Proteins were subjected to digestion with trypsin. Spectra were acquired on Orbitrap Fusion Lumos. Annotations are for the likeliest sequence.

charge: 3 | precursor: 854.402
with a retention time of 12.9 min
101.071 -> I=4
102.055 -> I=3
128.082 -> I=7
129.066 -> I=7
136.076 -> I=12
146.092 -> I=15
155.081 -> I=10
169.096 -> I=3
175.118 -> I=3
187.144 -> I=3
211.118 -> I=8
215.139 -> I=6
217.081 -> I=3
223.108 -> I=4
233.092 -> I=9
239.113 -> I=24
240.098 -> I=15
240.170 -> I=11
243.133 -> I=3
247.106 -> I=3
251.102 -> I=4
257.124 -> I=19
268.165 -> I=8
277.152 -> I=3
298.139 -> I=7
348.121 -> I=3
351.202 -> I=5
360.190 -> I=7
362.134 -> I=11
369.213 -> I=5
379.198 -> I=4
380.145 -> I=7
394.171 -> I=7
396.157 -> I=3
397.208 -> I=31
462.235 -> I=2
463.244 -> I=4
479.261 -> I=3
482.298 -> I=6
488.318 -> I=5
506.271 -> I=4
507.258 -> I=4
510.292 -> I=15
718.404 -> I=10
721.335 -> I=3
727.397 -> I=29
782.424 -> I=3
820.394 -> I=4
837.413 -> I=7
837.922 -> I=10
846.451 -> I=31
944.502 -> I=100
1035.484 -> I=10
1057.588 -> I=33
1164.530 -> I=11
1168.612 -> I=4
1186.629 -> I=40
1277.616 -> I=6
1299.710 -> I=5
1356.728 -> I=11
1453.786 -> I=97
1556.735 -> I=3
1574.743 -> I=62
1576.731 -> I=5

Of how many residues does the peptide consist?
A total of 21 residues.

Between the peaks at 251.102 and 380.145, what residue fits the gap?
The gap is 129.043, which matches glutamate (E), residue mass 129.043.

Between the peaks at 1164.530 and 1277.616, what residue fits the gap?
The residue mass of leucine or isoleucine (L/I) is 113.084, which matches the gap of 113.086.

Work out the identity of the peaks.
463.244 y(3); 721.335 y(5); 820.394 y(6); 1035.484 y(8); 1164.530 y(9); 1277.616 y(10); 1574.743 y(13); 837.413 y(14)^2; 251.102 b(2); 380.145 b(3); 1556.735 y(13)-H2O; 233.092 b(2)-H2O; 362.134 b(3)-H2O; 223.108 a(2); 101.071 imm. Q; 102.055 imm. E; 136.076 imm. Y; 837.922 y(14)^2 M+1

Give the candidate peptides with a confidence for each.
1. YSEMYTIVPAEIESQVEEC[+57.0215]RK, very strong

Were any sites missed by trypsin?
1, C-terminal to R20.

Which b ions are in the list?
b2 and b3.

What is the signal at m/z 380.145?
Ion b(3) is the peak at m/z 380.145: the first 3 residues (YSE), charge 1+.